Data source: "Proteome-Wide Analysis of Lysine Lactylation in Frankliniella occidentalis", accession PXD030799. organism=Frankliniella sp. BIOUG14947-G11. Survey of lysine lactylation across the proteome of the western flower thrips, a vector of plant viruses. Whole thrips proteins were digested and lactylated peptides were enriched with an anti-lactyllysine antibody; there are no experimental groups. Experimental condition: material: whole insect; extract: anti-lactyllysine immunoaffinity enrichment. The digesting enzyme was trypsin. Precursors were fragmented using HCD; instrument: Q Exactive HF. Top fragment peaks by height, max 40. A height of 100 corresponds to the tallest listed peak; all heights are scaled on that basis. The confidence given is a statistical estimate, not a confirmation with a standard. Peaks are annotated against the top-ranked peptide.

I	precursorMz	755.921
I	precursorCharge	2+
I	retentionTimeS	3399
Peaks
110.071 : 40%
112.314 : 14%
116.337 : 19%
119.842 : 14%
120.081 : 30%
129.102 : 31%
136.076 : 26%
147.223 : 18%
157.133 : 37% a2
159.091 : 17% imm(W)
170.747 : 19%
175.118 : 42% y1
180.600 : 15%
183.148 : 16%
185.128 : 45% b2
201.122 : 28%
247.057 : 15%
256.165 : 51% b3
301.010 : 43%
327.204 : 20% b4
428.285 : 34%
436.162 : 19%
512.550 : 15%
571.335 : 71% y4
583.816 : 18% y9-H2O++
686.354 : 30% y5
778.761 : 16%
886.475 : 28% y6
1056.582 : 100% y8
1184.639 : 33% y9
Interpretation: ALAAQGLK[Lactyl]DPWLR [tentative, 45%] or ALAAQGLK[Lactyl]DPWIR [tentative, 45%]
I/L variants: identical fragment masses.
Observed mass: 1509.827 Da